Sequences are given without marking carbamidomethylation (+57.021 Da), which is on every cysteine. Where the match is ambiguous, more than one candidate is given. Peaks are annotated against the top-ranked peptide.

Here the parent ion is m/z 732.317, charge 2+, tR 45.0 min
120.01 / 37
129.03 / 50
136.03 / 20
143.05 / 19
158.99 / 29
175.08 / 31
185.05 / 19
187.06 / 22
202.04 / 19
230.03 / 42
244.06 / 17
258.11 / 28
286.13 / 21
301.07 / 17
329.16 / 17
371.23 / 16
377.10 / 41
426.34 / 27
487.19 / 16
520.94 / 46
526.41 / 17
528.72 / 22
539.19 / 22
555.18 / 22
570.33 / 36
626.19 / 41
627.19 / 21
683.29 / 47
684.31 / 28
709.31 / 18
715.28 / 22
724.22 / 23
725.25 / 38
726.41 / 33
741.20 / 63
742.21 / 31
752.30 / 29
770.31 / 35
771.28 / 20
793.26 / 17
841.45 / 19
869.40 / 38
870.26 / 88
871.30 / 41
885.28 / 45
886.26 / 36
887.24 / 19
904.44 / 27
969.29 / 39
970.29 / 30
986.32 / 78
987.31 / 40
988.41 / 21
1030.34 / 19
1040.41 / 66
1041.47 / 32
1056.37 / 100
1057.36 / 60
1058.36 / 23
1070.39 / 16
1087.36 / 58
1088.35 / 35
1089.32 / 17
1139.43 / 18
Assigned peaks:
- y1, 175.08
- y4, 539.19
- y5, 626.19
- y6, 725.25
- y7, 885.28
- y8, 986.32
- y9, 1087.36
- b2, 230.03
- b3, 377.10
- y9-NH3, 1070.39
- a2, 202.04
- immonium F, 120.01
- immonium Y, 136.03
- y5 isotope, 627.19
- y8 isotope, 987.31
- y9 isotope, 1088.35
Peptide: NDFTTCVSSNYR (0.99)
Molecular formula: C60H90N18O23S
Calculated mass: 1462.6147 Da
Matched intensity: 28%
Bonds covered: 8 of 11
Observed mass: 1462.619 Da
Order not shown by the fragments: N1-D2, S9-Y11

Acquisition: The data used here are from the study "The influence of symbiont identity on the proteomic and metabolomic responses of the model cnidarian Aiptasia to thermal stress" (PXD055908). organism=Exaiptasia diaphana. Experimental condition: material: host tissue fraction (symbionts removed). Protease used: trypsin. These are HCD spectra acquired on Orbitrap Fusion Lumos. Fragments were measured at unit resolution, so match them within 0.5 m/z.